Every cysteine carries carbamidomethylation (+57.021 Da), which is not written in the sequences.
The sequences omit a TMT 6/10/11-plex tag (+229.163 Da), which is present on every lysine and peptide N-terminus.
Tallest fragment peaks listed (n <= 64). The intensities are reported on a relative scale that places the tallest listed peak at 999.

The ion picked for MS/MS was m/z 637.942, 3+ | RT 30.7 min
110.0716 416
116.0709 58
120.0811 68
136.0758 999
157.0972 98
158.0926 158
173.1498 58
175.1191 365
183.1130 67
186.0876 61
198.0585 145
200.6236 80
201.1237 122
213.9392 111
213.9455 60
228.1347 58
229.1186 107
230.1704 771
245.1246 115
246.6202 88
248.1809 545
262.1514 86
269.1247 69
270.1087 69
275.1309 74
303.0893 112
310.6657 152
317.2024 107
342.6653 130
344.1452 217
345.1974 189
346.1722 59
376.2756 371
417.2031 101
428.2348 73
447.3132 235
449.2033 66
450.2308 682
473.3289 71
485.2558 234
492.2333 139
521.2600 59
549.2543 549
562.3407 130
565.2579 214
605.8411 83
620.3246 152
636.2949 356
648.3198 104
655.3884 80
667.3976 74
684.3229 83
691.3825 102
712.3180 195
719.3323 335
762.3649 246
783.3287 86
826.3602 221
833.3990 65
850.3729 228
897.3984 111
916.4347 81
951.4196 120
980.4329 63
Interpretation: DM[+15.9949]GYNATMM[+15.9949]ADSTSR
Assignment confidence: 0.90
Close rivals: DM[+15.9949]GYNATM[+15.9949]MADSTSR (prob. 0.10)
Formula: C72[13C]4H123N20[15N]O30S3 | Calculated mass: 1910.8011 Da | Matched intensity: 61% | Protein match: V-type proton ATPase catalytic subunit A (vapA, Q76NM6) | Residues: 333-347 | Organism: Plasmodium falciparum | Observed mass: 1910.804 Da | Residues the ladder does not order: T7-M8, S12-T13
Matched peaks (top candidate): 136.0758 Imm-Y | 158.0926 y1-NH3+ | 175.1191 y1+ | 186.0876 internal NA | 230.1704 intact tag | 245.1246 y2-NH3+ | 262.1514 y2+ | 317.2024 a1+ | 345.1974 b1+ | 346.1722 y3-NH3+ | 428.2348 b2-CH4SO+ | 450.2308 y4+ | 485.2558 b3-CH4SO+ | 492.2333 b2+ | 521.2600 a3+ | 549.2543 b3+ | 565.2579 y5+ | 636.2949 y6+ | 648.3198 b4-CH4SO+ | 684.3229 a4+ | 712.3180 b4+ | 719.3323 y7-CH4SO+ | 762.3649 b5-CH4SO+ | 783.3287 y7+ | 826.3602 b5+ | 833.3990 b6-CH4SO+ | 850.3729 y8-CH4SO+ | 897.3984 b6+ | 951.4196 y9-CH4SO+ | 980.4329 b7-H2O+

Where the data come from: The sample comes from Plasmodium falciparum. Recorded for this sample: run type: fraction series; material: live cells; treatment: SC83288 dose series and vehicle (DMSO); thermal challenge temperature: 37 °C; TMT channels: 10-point SC83288 concentration range and DMSO; fraction: 8. The protease here was trypsin. Run on Q Exactive, fragmented with HCD.